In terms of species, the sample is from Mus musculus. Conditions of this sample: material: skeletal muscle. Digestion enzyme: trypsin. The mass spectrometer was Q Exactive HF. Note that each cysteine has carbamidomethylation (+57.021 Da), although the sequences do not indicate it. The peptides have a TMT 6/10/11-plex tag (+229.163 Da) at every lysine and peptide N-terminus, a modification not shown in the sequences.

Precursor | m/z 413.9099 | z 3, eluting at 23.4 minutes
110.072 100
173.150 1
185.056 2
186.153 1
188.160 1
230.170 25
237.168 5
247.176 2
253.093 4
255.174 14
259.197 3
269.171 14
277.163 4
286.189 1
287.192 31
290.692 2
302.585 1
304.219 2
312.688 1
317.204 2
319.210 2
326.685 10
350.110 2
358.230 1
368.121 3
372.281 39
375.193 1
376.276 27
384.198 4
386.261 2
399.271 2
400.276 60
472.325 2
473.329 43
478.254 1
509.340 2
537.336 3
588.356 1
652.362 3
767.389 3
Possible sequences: {"GIHDDPK": "99%"}
Molecular formula: C49[13C]8H92N12[15N]2O16; Monoisotopic mass: 1238.7025 Da; Cleavages seen: 6 of 6; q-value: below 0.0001; Source protein: Nebulin (Neb, A0A571BF58)
Interpreted peaks:
110.072 100 immonium H
173.150 1 ?
185.056 2 ?
186.153 1 ?
188.160 1 ?
230.170 25 cleaved tag
237.168 5 y2²⁺
247.176 2 ?
253.093 4 internal HD
255.174 14 ?
259.197 3 a1
269.171 14 b3²⁺
277.163 4 ?
286.189 1 ?
287.192 31 b1
290.692 2 ?
302.585 1 ?
304.219 2 ?
312.688 1 ?
317.204 2 ?
319.210 2 ?
326.685 10 b4²⁺
350.110 2 ?
358.230 1 ?
368.121 3 internal HDD
372.281 39 a2
375.193 1 b5-H2O²⁺
376.276 27 y1
384.198 4 b5²⁺
386.261 2 ?
399.271 2 ?
400.276 60 b2
472.325 2 ?
473.329 43 y2
478.254 1 ?
509.340 2 a3
537.336 3 b3
588.356 1 y3
652.362 3 b4
767.389 3 b5